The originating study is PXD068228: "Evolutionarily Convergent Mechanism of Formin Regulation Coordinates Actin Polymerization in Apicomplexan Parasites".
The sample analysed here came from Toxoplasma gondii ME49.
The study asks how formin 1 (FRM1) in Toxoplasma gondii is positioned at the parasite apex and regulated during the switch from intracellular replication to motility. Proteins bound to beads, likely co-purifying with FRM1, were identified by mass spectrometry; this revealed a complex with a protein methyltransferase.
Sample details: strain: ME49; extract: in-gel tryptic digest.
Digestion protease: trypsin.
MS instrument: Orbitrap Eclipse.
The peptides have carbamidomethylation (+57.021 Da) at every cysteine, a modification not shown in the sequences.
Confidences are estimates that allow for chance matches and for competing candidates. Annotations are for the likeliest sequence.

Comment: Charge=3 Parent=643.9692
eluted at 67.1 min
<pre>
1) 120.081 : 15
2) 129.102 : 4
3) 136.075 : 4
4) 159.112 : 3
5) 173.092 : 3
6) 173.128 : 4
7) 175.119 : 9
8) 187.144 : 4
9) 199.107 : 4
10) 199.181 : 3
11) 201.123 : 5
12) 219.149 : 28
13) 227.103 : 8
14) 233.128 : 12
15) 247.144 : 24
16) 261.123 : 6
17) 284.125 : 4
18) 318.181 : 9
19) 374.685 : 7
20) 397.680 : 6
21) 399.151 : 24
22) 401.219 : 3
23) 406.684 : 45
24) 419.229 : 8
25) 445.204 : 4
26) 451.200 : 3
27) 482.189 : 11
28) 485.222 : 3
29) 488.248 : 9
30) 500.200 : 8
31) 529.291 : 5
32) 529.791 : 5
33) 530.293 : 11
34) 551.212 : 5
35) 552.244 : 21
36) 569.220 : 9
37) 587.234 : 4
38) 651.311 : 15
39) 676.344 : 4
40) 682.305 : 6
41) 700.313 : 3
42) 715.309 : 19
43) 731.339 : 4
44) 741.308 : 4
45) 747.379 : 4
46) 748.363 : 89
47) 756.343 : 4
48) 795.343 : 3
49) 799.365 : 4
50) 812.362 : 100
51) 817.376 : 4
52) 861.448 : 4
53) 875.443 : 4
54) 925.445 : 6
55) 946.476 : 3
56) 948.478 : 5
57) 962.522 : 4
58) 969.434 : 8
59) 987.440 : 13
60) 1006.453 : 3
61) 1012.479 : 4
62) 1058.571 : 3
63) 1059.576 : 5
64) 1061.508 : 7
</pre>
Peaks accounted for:
mz,ion
175.119,y1
451.200,y3
552.244,y4
715.309,y5
812.362,y6
406.684,y6 2+
925.445,y7
1012.479,y8
756.343,y13 2+
247.144,b2
318.181,b3
419.229,b4
817.376,b8
488.248,y4-CH4SO
651.311,y5-CH4SO
748.363,y6-CH4SO
795.343,y6-NH3
374.685,y6-CH4SO 2+
397.680,y6-H2O 2+
861.448,y7-CH4SO
948.478,y8-CH4SO
401.219,b4-H2O
799.365,b8-H2O
987.440,b10-H2O
219.149,a2
173.092,internal AT
173.128,internal SL-CO
199.107,internal TP
201.123,internal SL
227.103,internal PE
233.128,internal PY-CO
261.123,internal PY
284.125,internal PEG
399.151,internal PEGD
500.200,internal PEGDT
587.234,internal PEGDTS
120.081,Imm-F
136.075,Imm-Y
Leading candidate: VFATPEGDTSLPYTM[Oxidation]ER (near certain, 99%)
PTMs: oxidation on M15
Formula: C84H128N20O30S
Monoisotopic mass: 1928.8826 Da
Precursor error: +1.6 ppm
Share of listed intensity explained: 81%
Protein match: Rhoptry kinase family protein ROP11 (Incomplete catalytic triad) (ROP11, S8G6C2)
Location: 168-184
Species: Toxoplasma gondii
Precursor neutral mass: 1928.886 Da